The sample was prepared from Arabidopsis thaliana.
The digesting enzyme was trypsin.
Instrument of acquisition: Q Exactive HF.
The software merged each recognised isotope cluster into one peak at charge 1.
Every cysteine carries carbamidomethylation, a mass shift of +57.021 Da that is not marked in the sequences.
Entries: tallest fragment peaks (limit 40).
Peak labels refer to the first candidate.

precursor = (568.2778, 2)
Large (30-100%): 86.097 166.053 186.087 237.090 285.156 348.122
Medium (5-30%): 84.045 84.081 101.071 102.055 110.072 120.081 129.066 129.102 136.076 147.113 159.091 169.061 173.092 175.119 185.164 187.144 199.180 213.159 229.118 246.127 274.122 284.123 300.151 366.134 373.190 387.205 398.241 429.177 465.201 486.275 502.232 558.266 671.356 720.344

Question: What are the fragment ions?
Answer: 166.053 -> y1 +M(+15.99) | 237.090 -> y2 +A | 366.134 -> y3 +E | 465.201 -> y4 +V | 186.087 -> b2 +GQ | 285.156 -> b3 +V | 398.241 -> b4 +L | 558.266 -> b5 +C | 671.356 -> b6 +I | 173.092 -> y2-CH4SO | 348.122 -> y3-H2O | 169.061 -> b2-NH3 | 185.164 -> internal-VL-CO | 213.159 -> internal-VL | 229.118 -> internal-VE | 246.127 -> internal-LC-CO | 274.122 -> internal-LC | 373.190 -> internal-VLC | 387.205 -> internal-LCI | 486.275 -> internal-VLCI | 502.232 -> internal-CIVE | 84.045 -> imm E-H2O | 86.097 -> imm L/I | 101.071 -> imm Q | 102.055 -> imm E

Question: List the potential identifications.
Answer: GQVLCIVEAM(+15.99)
Est. probability: 0.99

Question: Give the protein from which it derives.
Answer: Biotin carboxyl carrier protein of acetyl-CoA carboxylase 1, chloroplastic (BCCP1, Q42533), residues 235 to 244; it is shared, with other genes numbering 2.

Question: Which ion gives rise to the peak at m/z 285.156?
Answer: m/z: 285.156 | Ion: b3 | Description: the first 3 residues (GQV), charge 1+

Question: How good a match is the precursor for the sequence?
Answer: Since the calculated m/z is 568.2779, the error works out to -0.2 ppm.